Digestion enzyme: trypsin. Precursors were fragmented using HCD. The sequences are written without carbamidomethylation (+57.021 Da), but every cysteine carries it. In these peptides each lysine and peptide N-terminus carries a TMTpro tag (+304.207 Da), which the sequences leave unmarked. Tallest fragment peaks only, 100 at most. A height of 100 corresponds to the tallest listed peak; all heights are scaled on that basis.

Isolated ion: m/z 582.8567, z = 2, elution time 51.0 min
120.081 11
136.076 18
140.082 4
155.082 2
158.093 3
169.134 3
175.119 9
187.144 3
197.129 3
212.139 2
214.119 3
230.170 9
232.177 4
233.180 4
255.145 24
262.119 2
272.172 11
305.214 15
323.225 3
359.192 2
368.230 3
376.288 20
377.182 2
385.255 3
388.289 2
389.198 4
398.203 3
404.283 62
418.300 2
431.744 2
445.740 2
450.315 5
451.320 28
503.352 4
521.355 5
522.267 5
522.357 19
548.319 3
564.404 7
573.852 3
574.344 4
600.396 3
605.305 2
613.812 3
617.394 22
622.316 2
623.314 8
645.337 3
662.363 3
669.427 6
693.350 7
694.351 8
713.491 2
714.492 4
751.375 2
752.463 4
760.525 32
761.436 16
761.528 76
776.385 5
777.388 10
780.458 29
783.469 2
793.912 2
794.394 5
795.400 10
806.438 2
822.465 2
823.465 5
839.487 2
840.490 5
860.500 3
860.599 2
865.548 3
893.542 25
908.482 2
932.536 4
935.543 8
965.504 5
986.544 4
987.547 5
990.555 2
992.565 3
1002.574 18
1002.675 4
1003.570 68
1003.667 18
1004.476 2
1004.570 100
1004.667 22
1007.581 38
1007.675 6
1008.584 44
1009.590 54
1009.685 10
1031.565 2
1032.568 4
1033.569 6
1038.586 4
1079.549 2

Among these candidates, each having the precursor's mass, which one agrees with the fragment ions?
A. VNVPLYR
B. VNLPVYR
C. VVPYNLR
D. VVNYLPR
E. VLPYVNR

Choice D, VVNYLPR. How many b and y ions does each candidate match? 5 for A, 3 for B, 6 for C, 11 for D and 3 for E.

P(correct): 99%
Explained peaks: 175.119: y1, 272.172: y2, 385.255: y3, 548.319: y4, 662.363: y5, 761.436: y6, 404.283: b1, 503.352: b2, 617.394: b3, 780.458: b4, 893.542: b5, 158.093: y1-NH3, 255.145: y2-NH3, 368.230: y3-NH3, 645.337: y5-NH3, 376.288: a1, 752.463: a4, 865.548: a5, 573.852: parent-H2O^2, 574.344: parent-NH3^2, 377.182: internal-VNY, 136.076: imm(Y), 305.214: tag ion